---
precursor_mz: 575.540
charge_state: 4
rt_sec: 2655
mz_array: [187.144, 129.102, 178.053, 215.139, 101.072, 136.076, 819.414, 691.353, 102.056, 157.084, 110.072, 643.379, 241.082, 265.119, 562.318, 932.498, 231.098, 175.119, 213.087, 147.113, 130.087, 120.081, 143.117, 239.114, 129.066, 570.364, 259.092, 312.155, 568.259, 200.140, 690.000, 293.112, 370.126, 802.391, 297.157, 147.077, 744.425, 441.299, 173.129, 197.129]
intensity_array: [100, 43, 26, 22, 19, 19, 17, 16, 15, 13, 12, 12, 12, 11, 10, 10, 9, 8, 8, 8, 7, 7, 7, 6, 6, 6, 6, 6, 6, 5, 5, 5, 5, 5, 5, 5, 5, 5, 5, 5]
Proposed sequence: TLEEEAKTHEAQIQEMRQK
Reliability: very likely, 90%
Other contenders: none in contention
Modifications: none
Calculated mass: 2298.1274 Da
Bonds covered: 6 of 18
Source protein: Myosin-9 (MYH9, P35579)
Species: Homo sapiens
Explained peaks:
101.07,immonium Q
102.06,immonium E
110.07,immonium H
129.10,y1-H2O
130.09,y1-NH3
147.11,y1
187.14,a2
197.13,b2-H2O
200.14,int. AK
215.14,b2
231.10,int. EE-CO
239.11,int. TH
241.08,int. EE-H2O
259.09,int. EE
562.32,y4
691.35,y5
802.39,y6-NH3
819.41,y6
932.50,y7

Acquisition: Species: Homo sapiens. Sample details: material: peripheral blood mononuclear cells; treatment: untreated control; extract: cytoplasmic proteins; method: LC-MS/MS, Q Exactive. The protein sample was treated with trypsin for digestion. Fragmentation technique: HCD.